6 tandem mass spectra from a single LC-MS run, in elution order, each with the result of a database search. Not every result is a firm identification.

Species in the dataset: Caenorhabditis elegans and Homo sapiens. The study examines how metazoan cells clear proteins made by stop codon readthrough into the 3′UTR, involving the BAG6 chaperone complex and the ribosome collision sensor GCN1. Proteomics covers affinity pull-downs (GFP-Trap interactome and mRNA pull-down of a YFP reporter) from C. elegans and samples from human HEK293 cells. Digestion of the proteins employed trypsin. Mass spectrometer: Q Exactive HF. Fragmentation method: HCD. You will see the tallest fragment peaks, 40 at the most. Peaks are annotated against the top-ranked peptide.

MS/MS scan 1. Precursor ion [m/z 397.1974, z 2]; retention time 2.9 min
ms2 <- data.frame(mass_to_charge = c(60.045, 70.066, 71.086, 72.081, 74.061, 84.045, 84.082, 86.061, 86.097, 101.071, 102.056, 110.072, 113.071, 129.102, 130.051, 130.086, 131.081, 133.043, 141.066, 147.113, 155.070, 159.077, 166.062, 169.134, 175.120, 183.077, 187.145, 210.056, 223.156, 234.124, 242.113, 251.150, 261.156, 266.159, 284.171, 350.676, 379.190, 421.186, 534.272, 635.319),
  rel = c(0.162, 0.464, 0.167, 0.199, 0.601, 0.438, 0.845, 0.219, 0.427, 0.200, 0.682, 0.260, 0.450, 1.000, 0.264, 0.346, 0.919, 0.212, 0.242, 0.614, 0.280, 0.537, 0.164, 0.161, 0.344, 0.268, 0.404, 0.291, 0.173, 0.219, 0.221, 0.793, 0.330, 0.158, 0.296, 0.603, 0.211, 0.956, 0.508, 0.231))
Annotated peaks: y1 147.113 | y2 261.156 | y3 421.186 | y4 534.272 | y5 635.319 | b2 159.077 | y1-H2O 129.102 | y1-NH3 130.086 | b2-H2O 141.066 | b3-H2O 242.113 | a2 131.081 | immonium T 74.061 | immonium K-NH3 84.082 | immonium L/I 86.097 | immonium C(cam) 133.043
ID: GTTIC[+57.0215]NK (confidence 95%)
Error: +0.3 ppm

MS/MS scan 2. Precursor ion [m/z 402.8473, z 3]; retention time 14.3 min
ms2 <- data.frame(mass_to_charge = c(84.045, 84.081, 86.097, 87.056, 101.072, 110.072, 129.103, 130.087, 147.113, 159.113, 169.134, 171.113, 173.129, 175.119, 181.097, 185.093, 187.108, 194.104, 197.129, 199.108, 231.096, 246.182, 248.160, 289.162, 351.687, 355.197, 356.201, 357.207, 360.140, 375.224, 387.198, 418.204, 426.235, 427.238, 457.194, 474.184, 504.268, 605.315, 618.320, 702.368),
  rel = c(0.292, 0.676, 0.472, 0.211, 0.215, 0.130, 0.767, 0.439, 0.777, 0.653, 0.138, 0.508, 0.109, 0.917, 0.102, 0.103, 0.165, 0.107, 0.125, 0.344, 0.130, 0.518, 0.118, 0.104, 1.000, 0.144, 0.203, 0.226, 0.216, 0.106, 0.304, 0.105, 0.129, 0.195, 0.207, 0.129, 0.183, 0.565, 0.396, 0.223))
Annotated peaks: no ion series assigned
ID: not identified

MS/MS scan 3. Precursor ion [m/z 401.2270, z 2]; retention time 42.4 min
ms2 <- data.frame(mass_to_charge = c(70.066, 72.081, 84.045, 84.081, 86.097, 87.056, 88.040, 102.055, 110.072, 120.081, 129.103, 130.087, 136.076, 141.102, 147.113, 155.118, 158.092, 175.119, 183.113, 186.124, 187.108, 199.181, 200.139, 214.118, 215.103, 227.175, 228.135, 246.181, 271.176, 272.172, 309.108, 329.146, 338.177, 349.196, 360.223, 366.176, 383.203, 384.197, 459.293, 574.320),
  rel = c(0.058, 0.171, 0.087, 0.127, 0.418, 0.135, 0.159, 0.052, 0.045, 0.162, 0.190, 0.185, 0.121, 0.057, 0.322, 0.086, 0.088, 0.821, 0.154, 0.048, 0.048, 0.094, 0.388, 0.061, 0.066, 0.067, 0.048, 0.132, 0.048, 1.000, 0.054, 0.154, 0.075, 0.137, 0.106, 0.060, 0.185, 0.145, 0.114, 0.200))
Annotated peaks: no ion series assigned
ID: unidentified

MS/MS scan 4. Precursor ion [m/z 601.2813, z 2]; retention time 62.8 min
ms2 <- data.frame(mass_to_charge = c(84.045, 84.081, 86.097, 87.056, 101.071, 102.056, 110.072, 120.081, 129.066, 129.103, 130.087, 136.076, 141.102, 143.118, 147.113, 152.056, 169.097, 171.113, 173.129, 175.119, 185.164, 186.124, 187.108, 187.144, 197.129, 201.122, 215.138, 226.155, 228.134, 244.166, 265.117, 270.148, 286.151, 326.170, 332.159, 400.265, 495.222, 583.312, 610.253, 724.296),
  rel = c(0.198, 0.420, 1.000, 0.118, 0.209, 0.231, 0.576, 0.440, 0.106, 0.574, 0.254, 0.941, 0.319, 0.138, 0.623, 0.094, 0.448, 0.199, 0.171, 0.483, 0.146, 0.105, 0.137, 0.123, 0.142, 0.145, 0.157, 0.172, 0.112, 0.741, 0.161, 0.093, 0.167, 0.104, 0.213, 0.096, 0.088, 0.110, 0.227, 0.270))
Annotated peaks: no ion series assigned
ID: no reliable match

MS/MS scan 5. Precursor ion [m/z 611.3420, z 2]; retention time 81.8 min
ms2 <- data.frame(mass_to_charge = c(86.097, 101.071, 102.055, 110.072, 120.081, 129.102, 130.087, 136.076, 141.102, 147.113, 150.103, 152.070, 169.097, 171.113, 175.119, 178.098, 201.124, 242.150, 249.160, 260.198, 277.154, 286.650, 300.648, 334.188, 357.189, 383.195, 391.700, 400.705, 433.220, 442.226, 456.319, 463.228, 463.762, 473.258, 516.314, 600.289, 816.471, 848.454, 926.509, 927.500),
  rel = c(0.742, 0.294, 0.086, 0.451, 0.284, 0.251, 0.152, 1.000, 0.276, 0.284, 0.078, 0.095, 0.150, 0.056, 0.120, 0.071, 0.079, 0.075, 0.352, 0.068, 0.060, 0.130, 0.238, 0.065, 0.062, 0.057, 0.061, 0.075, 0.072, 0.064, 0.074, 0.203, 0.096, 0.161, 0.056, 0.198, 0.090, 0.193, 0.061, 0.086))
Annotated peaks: no ion series assigned
ID: no reliable match

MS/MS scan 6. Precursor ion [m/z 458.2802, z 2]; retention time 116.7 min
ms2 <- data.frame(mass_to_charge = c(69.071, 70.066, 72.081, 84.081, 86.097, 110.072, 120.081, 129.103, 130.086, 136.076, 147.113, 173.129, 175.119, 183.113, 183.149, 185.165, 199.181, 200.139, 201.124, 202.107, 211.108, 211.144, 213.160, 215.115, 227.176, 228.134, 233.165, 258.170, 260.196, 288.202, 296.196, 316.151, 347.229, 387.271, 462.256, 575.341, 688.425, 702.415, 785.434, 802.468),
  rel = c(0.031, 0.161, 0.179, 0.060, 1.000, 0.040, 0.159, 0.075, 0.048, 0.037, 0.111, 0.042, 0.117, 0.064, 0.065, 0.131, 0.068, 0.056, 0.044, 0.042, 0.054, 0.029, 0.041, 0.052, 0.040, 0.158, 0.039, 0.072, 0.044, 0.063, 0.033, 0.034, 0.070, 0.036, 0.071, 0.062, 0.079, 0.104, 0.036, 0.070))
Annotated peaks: y1 147.113 | y2 260.196 | y3 347.229 | y4 462.256 | y5 575.341 | y6 688.425 | y7 802.468 | b2 228.134 | y1-H2O 129.103 | y1-NH3 130.086 | y7-NH3 785.434 | b2-NH3 211.108 | a2 200.139 | int. SL-CO 173.129 | int. SL-H2O 183.113 | int. LL-CO 199.181 | int. SL 201.124 | int. LL 227.176 | int. LDS 316.151 | immonium K-NH3 84.081 | immonium L/I 86.097
ID: INLLDSLK (confidence 99%)
Error: +2.4 ppm